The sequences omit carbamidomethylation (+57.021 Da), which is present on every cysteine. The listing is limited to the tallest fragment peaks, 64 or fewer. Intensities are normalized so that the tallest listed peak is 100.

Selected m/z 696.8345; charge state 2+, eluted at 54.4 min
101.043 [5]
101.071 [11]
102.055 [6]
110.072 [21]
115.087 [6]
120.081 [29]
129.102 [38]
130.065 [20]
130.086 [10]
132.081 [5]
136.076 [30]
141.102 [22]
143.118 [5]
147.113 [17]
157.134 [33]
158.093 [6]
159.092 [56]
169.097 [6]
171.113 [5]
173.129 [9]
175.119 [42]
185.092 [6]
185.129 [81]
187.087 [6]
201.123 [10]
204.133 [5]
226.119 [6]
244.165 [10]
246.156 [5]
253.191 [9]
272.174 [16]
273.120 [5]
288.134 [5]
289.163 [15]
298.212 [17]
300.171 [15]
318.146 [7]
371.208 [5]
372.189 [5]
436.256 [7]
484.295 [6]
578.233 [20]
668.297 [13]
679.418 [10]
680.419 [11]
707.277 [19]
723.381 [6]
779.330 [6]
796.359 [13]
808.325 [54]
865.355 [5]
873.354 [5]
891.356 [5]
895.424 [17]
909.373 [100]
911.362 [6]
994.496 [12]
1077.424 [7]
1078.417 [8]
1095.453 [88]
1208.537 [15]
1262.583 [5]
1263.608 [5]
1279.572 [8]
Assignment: IAIWTTECENR
Probability correct: 99%
Modifications: only the fixed ones; Calculated mass: 1391.6503 Da; Precursor mass error: +2.9 ppm; Explained intensity: 59%; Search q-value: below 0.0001; Source protein: Eukaryotic translation initiation factor 4E (EIF4E, P06730); Position in protein: 163-173; Protein's organism: Homo sapiens; Precursor neutral mass: 1391.654 Da; Order not fixed by the main ion series: C8-E9
Peak annotations: 102.055 [E immonium] | 157.134 [a2] | 158.093 [y1-NH3] | 159.092 [W immonium] | 175.119 [y1] | 185.129 [b2] | 272.174 [int. IW-CO] | 288.134 [int. WT] | 289.163 [y2] | 298.212 [b3] | 300.171 [int. IW] | 371.208 [int. AIW] | 484.295 [b4] | 578.233 [y4] | 707.277 [y5] | 808.325 [y6] | 891.356 [y7-H2O] | 909.373 [y7] | 1078.417 [y8-NH3] | 1095.453 [y8] | 1208.537 [y9] | 1279.572 [y10]

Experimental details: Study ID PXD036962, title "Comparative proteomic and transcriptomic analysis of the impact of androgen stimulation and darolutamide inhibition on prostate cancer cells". Sample origin: Homo sapiens. Peptides were generated by digestion with trypsin. Fragmentation was carried out by HCD, with Q Exactive Plus as the instrument.